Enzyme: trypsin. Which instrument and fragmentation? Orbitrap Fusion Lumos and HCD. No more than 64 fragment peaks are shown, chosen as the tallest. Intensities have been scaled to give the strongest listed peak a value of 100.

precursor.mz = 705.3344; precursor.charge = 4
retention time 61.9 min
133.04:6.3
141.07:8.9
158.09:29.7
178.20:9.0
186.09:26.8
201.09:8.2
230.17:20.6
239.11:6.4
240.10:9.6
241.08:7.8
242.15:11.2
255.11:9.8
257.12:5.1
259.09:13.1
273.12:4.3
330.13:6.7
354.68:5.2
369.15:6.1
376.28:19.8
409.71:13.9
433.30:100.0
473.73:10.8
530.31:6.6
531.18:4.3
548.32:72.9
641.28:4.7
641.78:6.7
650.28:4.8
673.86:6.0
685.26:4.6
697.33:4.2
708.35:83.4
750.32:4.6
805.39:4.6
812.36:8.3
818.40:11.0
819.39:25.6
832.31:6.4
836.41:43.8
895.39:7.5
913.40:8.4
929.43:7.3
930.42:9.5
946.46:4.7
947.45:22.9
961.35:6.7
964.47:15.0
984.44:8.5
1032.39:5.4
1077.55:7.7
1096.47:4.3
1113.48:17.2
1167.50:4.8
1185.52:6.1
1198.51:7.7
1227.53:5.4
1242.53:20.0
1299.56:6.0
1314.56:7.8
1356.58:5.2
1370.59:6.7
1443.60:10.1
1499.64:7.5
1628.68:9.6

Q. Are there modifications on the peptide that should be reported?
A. Yes, record carbamidomethylation on C20 and a TMT 6/10/11-plex tag on K23.

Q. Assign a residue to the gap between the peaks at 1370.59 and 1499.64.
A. Measured gap 129.05 versus residue mass 129.04: a match to glutamate (E).

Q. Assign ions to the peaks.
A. y1 376.28, y2 433.30, y3 548.32, y4 708.35, y4²⁺ 354.68, y5 836.41, y6 964.47, y7 1077.55, b2 186.09, b3 273.12, b8 805.39, b11 1198.51, b12 1299.56, b12²⁺ 650.28, b13 1370.59, b14 1499.64, b14²⁺ 750.32, b15 1628.68, y3-H2O 530.31, y5-H2O 818.40, y5-NH3 819.39, y5-H2O²⁺ 409.71, y6-H2O 946.46, y6-NH3 947.45, y6-H2O²⁺ 473.73, b3-H2O 255.11, b4-H2O 369.15, b12-H2O²⁺ 641.28, a2 158.09, int AE 201.09, int EE-H2O 241.08, int LQ 242.15, int QQ 257.12, int EE 259.09, int AEE 330.13, int HYDD 531.18, int PLAHYD 697.33, immonium C(cam) 133.04, cleaved tag 230.17, b12-H2O²⁺ iso1 641.78

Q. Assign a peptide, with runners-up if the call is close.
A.
  NASNPLAHYDDTAEEILQQC[Carbamidomethyl]DGK[TMT6plex] (0.99)